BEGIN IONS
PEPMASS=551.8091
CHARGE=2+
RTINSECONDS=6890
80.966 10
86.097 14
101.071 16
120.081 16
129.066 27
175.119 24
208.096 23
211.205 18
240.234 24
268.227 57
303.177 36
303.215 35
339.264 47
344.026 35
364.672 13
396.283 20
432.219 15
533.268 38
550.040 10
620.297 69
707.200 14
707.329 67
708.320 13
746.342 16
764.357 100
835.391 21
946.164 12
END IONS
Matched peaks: 175.119 y(1) | 303.177 y(2) | 432.219 y(3) | 533.268 y(4) | 620.297 y(5) | 707.329 y(6) | 764.357 y(7) | 835.391 y(8) | 268.227 b(1) | 339.264 b(2) | 396.283 b(3) | 746.342 y(7)-H2O | 240.234 a(1) | 129.066 int AG | 101.071 imm. Q
Rank 1: [+210.1984]-GAGSSTEQR (90%)
Mods: myristoylation on the N-terminus
Formula: C47H83N13O17
Precursor mass error: +0.6 ppm
Cleavages seen: 8 of 8
Order not fixed by the main ion series: none

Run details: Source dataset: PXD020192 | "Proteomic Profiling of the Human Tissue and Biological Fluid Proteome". Sample: Homo sapiens. Conditions of this sample: material: medulla oblongata; clinical group: normal. The peptides come from proteins digested with trypsin. Mass spectrometer Q Exactive HF, fragmentation HCD.